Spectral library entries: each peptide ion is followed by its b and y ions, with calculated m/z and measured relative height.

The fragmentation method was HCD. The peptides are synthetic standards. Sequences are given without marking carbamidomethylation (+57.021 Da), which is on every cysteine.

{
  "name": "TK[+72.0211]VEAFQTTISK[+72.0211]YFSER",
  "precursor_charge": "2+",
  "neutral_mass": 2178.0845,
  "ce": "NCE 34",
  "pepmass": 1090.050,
  "peaks": [[175.119, 36, "y(1)"], [302.171, 100, "b(2)"], [391.194, 15, "y(3)"], [401.239, 44, "b(3)"], [530.282, 15, "b(4)"], [538.262, 17, "y(4)"], [601.319, 11, "b(5)"], [701.325, 23, "y(5)"], [748.388, 6, "b(6)"], [901.441, 9, "y(6)"], [938.472, 5, "b(15)++"], [988.473, 58, "y(7)"], [1078.542, 5, "b(9)"], [1101.557, 21, "y(8)"], [1202.605, 41, "y(9)"], [1303.653, 55, "y(10)"], [1431.711, 59, "y(11)"], [1578.780, 46, "y(12)"], [1649.817, 35, "y(13)"], [1778.859, 43, "y(14)"], [1877.928, 24, "y(15)"]]
}

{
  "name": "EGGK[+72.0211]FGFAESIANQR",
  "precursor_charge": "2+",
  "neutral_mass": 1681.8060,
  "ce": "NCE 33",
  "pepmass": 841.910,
  "peaks": [[175.119, 13, "y(1)"], [187.071, 2, "b(2)"], [244.093, 2, "b(3)"], [303.178, 5, "y(2)"], [417.220, 9, "y(3)"], [444.209, 14, "b(4)"], [488.258, 21, "y(4)"], [518.265, 1, "y(9)++"], [591.277, 2, "b(5)"], [601.342, 7, "y(5)"], [620.309, 1, "y(11)++"], [648.299, 2, "b(6)"], [688.374, 28, "y(6)"], [817.416, 27, "y(7)"], [866.404, 1, "b(8)"], [888.453, 54, "y(8)"], [995.447, 1, "b(9)"], [1035.522, 27, "y(9)"], [1092.543, 100, "y(10)"], [1239.612, 70, "y(11)"], [1439.728, 1, "y(12)"]]
}

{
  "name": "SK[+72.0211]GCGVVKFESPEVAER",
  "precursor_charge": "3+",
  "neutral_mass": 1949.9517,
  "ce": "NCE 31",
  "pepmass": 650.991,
  "peaks": [[173.092, 4, "b(3)++"], [175.119, 80, "y(1)"], [288.155, 100, "b(2)"], [304.162, 6, "y(2)"], [345.177, 48, "b(3)"], [350.685, 21, "y(6)++"], [375.199, 36, "y(3)"], [562.229, 10, "b(5)"], [596.304, 44, "y(10)++"], [603.310, 18, "y(5)"], [645.838, 17, "y(11)++"], [674.832, 10, "b(12)++"], [695.372, 9, "y(12)++"], [700.362, 61, "y(6)"], [723.883, 2, "y(13)++"], [787.394, 58, "y(7)"], [788.887, 17, "b(14)++"], [803.898, 6, "y(14)++"], [824.406, 4, "b(15)++"], [832.409, 31, "y(15)++"], [888.927, 7, "b(16)++"], [916.437, 55, "y(8)"], [1063.505, 99, "y(9)"], [1191.600, 23, "y(10)"], [1290.669, 4, "y(11)"], [1446.759, 3, "y(13)"]]
}

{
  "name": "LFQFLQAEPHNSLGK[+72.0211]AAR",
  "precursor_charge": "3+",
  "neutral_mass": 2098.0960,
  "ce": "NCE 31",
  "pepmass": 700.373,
  "peaks": [[175.119, 21, "y(1)"], [246.156, 5, "y(2)"], [261.160, 59, "b(2)"], [317.193, 8, "y(3)"], [389.218, 71, "b(3)"], [513.278, 38, "y(9)++"], [517.309, 6, "y(4)"], [536.287, 9, "b(4)"], [561.804, 75, "y(10)++"], [574.331, 24, "y(5)"], [606.314, 4, "b(10)++"], [626.326, 13, "y(11)++"], [649.371, 7, "b(5)"], [661.844, 44, "y(12)++"], [663.336, 2, "b(11)++"], [687.415, 17, "y(6)"], [725.873, 18, "y(13)++"], [774.447, 30, "y(7)"], [777.429, 2, "b(6)"], [782.416, 39, "y(14)++"], [848.466, 2, "b(7)"], [855.950, 59, "y(15)++"], [888.490, 42, "y(8)"], [891.962, 2, "b(15)++"], [919.979, 9, "y(16)++"], [927.481, 2, "b(16)++"], [977.509, 1, "b(8)"], [993.513, 8, "y(17)++"], [1025.549, 15, "y(9)"], [1122.601, 100, "y(10)"], [1211.621, 4, "b(10)"], [1251.644, 14, "y(11)"], [1322.681, 18, "y(12)"], [1325.664, 1, "b(11)"], [1450.740, 5, "y(13)"], [1563.824, 2, "y(14)"]]
}

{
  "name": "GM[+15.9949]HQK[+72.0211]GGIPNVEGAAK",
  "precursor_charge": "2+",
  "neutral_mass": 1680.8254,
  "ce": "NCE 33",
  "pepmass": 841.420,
  "peaks": [[147.113, 15, "y(1)"], [218.150, 20, "y(2)"], [289.187, 7, "y(3)"], [342.123, 14, "b(3)"], [346.208, 39, "y(4)"], [470.182, 22, "b(4)"], [475.251, 26, "y(5)"], [554.764, 5, "b(10)++"], [574.320, 10, "y(6)"], [604.298, 3, "b(11)++"], [670.298, 15, "b(5)"], [670.862, 3, "y(13)++"], [688.362, 4, "y(7)"], [727.319, 5, "b(6)"], [739.392, 35, "y(14)++"], [784.341, 12, "b(7)"], [785.415, 100, "y(8)"], [897.425, 35, "b(8)"], [898.499, 4, "y(9)"], [955.521, 9, "y(10)"], [1012.542, 48, "y(11)"], [1108.520, 5, "b(10)"], [1207.589, 3, "b(11)"], [1212.658, 38, "y(12)"], [1336.631, 2, "b(12)"], [1340.717, 8, "y(13)"]]
}

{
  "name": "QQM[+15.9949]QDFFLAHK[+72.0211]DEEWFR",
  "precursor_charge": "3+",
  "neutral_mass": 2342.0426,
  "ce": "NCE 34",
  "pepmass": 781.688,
  "peaks": [[175.119, 45, "y(1)"], [257.124, 10, "b(2)"], [322.187, 16, "y(2)"], [404.160, 8, "b(3)"], [508.267, 21, "y(3)"], [609.781, 70, "y(8)++"], [637.309, 21, "y(4)"], [645.299, 33, "y(9)++"], [701.841, 23, "y(10)++"], [766.352, 37, "y(5)"], [775.375, 25, "y(11)++"], [848.910, 30, "y(12)++"], [881.379, 68, "y(6)"], [906.423, 21, "y(13)++"], [970.452, 14, "y(14)++"], [1081.495, 100, "y(7)"], [1218.554, 81, "y(8)"], [1289.591, 58, "y(9)"], [1402.675, 22, "y(10)"], [1549.743, 7, "y(11)"]]
}

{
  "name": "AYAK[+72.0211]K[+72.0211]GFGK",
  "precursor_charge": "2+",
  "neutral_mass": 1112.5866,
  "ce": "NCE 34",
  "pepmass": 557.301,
  "peaks": [[147.113, 25, "y(1)"], [204.134, 18, "y(2)"], [235.108, 39, "b(2)"], [306.145, 4, "b(3)"], [351.203, 13, "y(3)"], [404.732, 7, "y(6)++"], [408.224, 42, "y(4)"], [440.250, 7, "y(7)++"], [521.782, 6, "y(8)++"], [608.340, 59, "y(5)"], [808.456, 39, "y(6)"], [879.493, 100, "y(7)"], [967.488, 6, "b(8)"], [1042.557, 4, "y(8)"]]
}

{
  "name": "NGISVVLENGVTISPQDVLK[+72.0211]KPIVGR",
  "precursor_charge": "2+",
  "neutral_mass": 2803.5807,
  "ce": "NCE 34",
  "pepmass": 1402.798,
  "peaks": [[172.072, 23, "b(2)"], [175.119, 1, "y(1)"], [285.156, 100, "b(3)"], [471.256, 5, "b(5)"], [570.325, 4, "b(6)"], [911.543, 1, "y(16)++"], [926.494, 28, "b(9)"], [983.516, 8, "b(10)"], [1183.632, 12, "b(12)"]]
}

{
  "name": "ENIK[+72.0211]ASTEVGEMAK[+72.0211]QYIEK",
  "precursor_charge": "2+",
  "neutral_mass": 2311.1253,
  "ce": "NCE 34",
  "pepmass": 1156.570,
  "peaks": [[147.113, 31, "y(1)"], [244.093, 100, "b(2)"], [276.155, 24, "y(2)"], [357.177, 40, "b(3)"], [552.303, 51, "y(4)"], [628.330, 24, "b(5)"], [680.361, 26, "y(5)"], [880.477, 28, "y(6)"], [951.515, 27, "y(7)"], [1082.555, 33, "y(8)"], [1268.619, 44, "y(10)"], [1367.688, 36, "y(11)"], [1597.778, 27, "y(13)"]]
}

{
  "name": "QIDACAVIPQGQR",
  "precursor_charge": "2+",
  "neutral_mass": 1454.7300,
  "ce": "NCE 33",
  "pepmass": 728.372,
  "peaks": [[175.119, 11, "y(1)"], [242.150, 8, "b(2)"], [303.178, 1, "y(2)"], [357.177, 7, "b(3)"], [360.199, 4, "y(3)"], [428.214, 8, "b(4)"], [488.258, 3, "y(4)"], [585.310, 100, "y(5)"], [588.245, 2, "b(5)"], [659.282, 3, "b(6)"], [664.343, 4, "y(12)++"], [698.394, 38, "y(6)"], [758.350, 3, "b(7)"], [797.463, 30, "y(7)"], [868.500, 39, "y(8)"], [1028.531, 34, "y(9)"], [1099.568, 22, "y(10)"], [1214.595, 55, "y(11)"], [1327.679, 2, "y(12)"]]
}